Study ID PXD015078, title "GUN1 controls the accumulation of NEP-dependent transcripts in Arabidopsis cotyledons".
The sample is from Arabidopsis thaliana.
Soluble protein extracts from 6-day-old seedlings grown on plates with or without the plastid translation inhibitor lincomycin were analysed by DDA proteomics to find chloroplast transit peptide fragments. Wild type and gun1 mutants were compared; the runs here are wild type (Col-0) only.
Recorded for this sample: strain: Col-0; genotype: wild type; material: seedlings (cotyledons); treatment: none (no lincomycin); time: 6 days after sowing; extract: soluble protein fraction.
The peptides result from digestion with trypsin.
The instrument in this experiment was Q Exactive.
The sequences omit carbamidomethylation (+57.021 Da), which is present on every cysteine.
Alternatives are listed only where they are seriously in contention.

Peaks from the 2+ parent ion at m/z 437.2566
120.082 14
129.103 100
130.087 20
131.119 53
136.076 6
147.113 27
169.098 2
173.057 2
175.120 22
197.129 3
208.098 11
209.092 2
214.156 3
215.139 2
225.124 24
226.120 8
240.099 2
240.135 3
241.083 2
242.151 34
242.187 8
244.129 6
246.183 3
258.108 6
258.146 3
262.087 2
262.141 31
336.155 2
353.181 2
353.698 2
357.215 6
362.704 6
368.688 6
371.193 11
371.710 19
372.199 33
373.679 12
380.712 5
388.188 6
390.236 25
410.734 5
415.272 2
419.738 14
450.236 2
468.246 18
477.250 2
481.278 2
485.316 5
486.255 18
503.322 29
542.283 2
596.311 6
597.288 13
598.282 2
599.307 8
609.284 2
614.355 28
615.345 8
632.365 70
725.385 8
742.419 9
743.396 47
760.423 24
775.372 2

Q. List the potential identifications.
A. LQELKDK
Confidence in the match: almost certain

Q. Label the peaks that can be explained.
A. y1+ = 147.113; y2+ = 262.141; y3+ = 390.236; y4+ = 503.322; y5+ = 632.365; y6+ = 760.423; y6++ = 380.712; b2+ = 242.151; b3+ = 371.193; y1-H2O+ = 129.103; y1-NH3+ = 130.087; y2-H2O+ = 244.129; y4-H2O+ = 485.316; y5-H2O+ = 614.355; y5-NH3+ = 615.345; y6-H2O+ = 742.419; y6-NH3+ = 743.396; y6-H2O++ = 371.710; y6-NH3++ = 372.199; b2-NH3+ = 225.124; b3-H2O+ = 353.181; a2+ = 214.156; internal QE-H2O = 240.099; internal LK = 242.187; internal QE = 258.108; internal LKD = 357.215; internal ELKD = 486.255